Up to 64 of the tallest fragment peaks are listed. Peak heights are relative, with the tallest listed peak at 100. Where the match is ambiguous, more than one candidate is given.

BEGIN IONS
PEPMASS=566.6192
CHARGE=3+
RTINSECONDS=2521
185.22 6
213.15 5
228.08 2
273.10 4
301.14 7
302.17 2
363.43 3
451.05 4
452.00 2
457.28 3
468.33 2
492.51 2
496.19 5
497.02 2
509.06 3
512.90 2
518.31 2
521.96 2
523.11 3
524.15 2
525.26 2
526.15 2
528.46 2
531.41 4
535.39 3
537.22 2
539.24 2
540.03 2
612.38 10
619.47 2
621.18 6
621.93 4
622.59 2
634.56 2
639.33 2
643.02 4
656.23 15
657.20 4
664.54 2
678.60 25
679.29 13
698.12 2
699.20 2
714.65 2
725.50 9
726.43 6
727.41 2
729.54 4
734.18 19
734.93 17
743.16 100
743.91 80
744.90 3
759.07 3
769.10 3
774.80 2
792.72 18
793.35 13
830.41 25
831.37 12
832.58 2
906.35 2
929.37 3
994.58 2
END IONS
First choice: IVEDEPNK(+4)IC(cam)EADR(+6) (0.99)
Modified residues: a SILAC label on K8, carbamidomethylation on C10 and a heavy SILAC label on R14 | Chemical formula: C63[13C]6H110[2H]4N20O27S | Monoisotopic mass: 1696.8335 Da | Precursor error: +1.3 ppm | Matched intensity: 43% | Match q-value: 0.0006 | Protein match: Exportin-2 (CSE1L, P55060) | Location: 76-89 | Residues whose order the peaks leave open: E5-K8, E11-R14
Fragment annotation:
185.22	a2
213.15	b2
457.28	b4
496.19	y4
497.02	y4 M+1
612.38	y10-H2O(2+)
621.18	y10(2+)
656.23	y5
657.20	y5 M+1
678.60	y11(2+)
734.18	y12-H2O(2+)
743.16	y12(2+)
792.72	y13(2+)
929.37	b8

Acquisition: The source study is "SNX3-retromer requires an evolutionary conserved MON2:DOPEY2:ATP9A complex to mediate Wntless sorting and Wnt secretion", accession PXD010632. Biological source: Homo sapiens. Cleavage enzyme: trypsin. The peptide ions were fragmented by CID; the mass spectrometer was LTQ Orbitrap Velos. MS2 resolution: low (0.5 m/z tolerance).